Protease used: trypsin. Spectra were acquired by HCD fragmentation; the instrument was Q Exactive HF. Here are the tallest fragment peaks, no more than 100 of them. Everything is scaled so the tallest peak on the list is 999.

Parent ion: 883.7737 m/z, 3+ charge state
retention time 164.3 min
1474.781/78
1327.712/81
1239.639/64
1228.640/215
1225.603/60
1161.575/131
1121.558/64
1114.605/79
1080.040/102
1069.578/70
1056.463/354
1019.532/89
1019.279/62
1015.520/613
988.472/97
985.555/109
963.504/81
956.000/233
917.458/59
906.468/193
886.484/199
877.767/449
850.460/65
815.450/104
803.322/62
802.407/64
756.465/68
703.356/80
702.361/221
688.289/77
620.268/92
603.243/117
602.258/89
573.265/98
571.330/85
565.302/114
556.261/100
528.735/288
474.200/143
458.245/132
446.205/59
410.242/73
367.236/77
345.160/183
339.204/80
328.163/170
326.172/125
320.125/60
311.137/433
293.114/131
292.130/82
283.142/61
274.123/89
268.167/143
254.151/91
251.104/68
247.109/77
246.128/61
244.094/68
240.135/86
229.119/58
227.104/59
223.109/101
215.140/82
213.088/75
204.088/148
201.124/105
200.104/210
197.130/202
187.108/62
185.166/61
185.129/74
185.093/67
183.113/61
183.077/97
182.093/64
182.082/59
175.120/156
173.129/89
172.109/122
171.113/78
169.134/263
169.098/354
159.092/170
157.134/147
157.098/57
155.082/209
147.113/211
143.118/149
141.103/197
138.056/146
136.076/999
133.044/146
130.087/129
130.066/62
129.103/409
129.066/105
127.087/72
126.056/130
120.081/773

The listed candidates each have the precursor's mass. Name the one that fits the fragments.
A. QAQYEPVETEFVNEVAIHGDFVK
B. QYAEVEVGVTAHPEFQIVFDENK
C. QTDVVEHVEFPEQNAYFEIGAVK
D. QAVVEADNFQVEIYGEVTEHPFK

QAQYEPVETEFVNEVAIHGDFVK, candidate A. b and y ions with a match: 20 for A, 2 for B, 2 for C and 3 for D.

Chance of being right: 99%
Ions assigned:
ion	m/z
y1 +K	147.113
y3^2 +FV	197.130
y5 +GD	565.302
y6 +H	702.361
y7 +I	815.450
y8 +A	886.484
y9 +V	985.555
y10 +E	1114.605
y11 +N	1228.640
y12 +V	1327.712
y13 +F	1474.781
y14^2 +E	802.407
y16^2 +ET	917.458
y18^2 +PV	1015.520
y19^2 +E	1080.040
y20^2 +Y	1161.575
y21^2 +Q	1225.603
b2 +QA	200.104
b3 +Q	328.163
b5 +YE	620.268
y1-H2O	129.103
y1-NH3	130.087
y4-NH3^2	246.128
b2-H2O	182.093
b2-NH3	183.077
b3-NH3	311.137
b4-NH3	474.200
b5-H2O	602.258
b5-NH3	603.243
a2	172.109
p-H2O^3	877.767
int(VA-CO)	143.118
int(AI-CO)	157.134
int(VA)	171.113
int(AI)	185.129
int(VE-CO)	201.124
int(EP)	227.104
int(VE)	229.119
int(NE)	244.094
int(QY)	292.130
int(YE)	293.114
int(GDF)	320.125
int(EPV)	326.172
int(PVETE)	556.261
imm. F	120.081
imm. Y	136.076